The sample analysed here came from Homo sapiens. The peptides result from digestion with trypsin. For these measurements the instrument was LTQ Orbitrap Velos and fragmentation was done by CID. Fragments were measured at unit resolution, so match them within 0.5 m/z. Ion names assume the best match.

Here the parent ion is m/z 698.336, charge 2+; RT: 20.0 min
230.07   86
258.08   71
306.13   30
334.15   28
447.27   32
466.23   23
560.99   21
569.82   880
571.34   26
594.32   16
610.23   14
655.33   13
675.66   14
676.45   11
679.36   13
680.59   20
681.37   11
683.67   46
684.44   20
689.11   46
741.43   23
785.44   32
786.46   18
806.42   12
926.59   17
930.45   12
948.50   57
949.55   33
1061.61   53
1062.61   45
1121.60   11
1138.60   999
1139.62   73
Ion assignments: 466.23 -> y4 | 594.32 -> y5 | 741.43 -> y6 | 1138.60 -> y10 | 569.82 -> y10(2+) | 258.08 -> b2 | 655.33 -> b6 | 930.45 -> b8 | 560.99 -> y10-H2O(2+) | 785.44 -> b7-NH3 | 230.07 -> a2 | 786.46 -> b7-NH3+i | 1139.62 -> y10+i
Rank 1: (+57.02)-SIPDNAFQSFGR
Posterior probability: 0.30
Next best: something unlisted (confidence 0.70)